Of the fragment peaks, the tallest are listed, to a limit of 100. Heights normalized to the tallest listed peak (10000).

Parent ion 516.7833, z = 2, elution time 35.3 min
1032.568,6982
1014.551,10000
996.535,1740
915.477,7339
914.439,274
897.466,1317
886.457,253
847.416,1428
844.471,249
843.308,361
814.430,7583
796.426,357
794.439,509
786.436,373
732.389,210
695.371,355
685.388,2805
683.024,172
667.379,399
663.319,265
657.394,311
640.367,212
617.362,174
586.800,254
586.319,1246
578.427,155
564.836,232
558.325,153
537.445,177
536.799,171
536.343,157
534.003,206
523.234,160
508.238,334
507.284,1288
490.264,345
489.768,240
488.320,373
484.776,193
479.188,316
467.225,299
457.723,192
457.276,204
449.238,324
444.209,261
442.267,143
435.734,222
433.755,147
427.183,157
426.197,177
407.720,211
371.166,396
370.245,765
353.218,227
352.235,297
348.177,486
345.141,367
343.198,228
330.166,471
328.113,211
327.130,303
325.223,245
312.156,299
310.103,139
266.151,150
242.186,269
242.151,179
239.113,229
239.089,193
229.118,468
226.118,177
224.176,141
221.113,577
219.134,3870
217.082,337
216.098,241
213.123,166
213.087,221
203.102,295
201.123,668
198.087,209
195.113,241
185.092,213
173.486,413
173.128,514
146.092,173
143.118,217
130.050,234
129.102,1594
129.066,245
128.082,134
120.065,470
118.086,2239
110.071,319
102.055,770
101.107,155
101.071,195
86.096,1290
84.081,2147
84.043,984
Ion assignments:
- 118.086: y1 +V
- 219.134: y2 +T
- 348.177: y3 +E
- 663.319: y6 +SEV
- 242.186: b2 +KI
- 370.245: b3 +Q
- 457.276: b4 +S
- 586.319: b5 +E
- 685.388: b6 +V
- 343.198: b6^2+
- 814.430: b7 +E
- 407.720: b7^2+
- 915.477: b8 +T
- 201.123: y2-H2O
- 330.166: y3-H2O
- 886.457: y8-H2O
- 224.176: b2-H2O
- 352.235: b3-H2O
- 353.218: b3-NH3
- 667.379: b6-H2O
- 796.426: b7-H2O
- 897.466: b8-H2O
- 449.238: b8-H2O^2+
- 101.107: a1
- 558.325: a5
- 657.394: a6
- 786.436: a7
- 198.087: int QS-H2O
- 216.098: int QS
- 217.082: int SE
- 229.118: int EV
- 242.151: int IQ
- 327.130: int QSE-H2O
- 345.141: int QSE
- 444.209: int QSEV
- 84.043: imm(E-H2O)
- 84.081: imm(K-NH3)
- 86.096: imm(L/I)
- 101.071: imm(Q)
- 102.055: imm(E)
Sequences that fit:
#1 KIQSEVETV 99%
Mods: none; Molecular formula: C44H77N11O17; Precursor mass error: +2.1 ppm; Intensity explained: 53%; Bond coverage: 7 of 8; Observed mass: 1031.552 Da; Order not shown by the fragments: K1-I2

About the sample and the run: The material is from Homo sapiens. Protease digestion: not performed. Acquisition instrument: Orbitrap Fusion.